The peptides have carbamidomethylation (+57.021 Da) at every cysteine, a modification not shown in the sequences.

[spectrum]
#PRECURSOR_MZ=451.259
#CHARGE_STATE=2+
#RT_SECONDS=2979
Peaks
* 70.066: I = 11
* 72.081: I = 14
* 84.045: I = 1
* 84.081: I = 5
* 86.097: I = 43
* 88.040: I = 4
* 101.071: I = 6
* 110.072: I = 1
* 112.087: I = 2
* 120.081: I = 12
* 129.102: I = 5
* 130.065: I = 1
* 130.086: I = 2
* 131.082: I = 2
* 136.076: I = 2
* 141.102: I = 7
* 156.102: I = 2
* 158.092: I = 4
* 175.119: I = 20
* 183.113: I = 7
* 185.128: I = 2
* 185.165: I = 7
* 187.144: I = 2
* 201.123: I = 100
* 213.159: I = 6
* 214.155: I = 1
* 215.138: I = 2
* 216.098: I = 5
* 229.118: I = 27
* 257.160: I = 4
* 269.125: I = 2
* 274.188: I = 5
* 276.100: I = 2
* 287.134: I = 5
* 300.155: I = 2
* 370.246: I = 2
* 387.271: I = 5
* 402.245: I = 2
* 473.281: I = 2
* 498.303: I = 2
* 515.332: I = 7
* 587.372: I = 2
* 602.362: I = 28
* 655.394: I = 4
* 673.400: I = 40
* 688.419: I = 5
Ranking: {"DLASQIVR": "99%"}
Modified residues: none | Explained intensity: 82% | Bond coverage: 6 of 7 | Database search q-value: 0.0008 | Source protein: Uncharacterized protein (DPMN_088340, A0A9D4QX75) | Observed mass: 900.503 Da | Order not fixed by the main ion series: D1-L2
Peak labels: 175.119 = y1, 274.188 = y2, 387.271 = y3, 515.332 = y4, 602.362 = y5, 673.400 = y6, 229.118 = b2, 300.155 = b3, 158.092 = y1-NH3, 257.160 = y2-NH3, 370.246 = y3-NH3, 498.303 = y4-NH3, 655.394 = y6-H2O, 88.040 = a1, 201.123 = a2, 185.128 = int. LA, 185.165 = int. IV-CO, 213.159 = int. IV, 216.098 = int. SQ, 269.125 = int. ASQ-H2O, 287.134 = int. ASQ, 72.081 = V immonium, 84.045 = Q-NH3 immonium, 86.097 = L/I immonium, 101.071 = Q immonium, 112.087 = R-NH3 immonium

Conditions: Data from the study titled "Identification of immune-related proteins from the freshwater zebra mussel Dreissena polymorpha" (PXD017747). The sample analysed here came from Dreissena polymorpha. The digesting enzyme was trypsin. MS used: Q Exactive HF.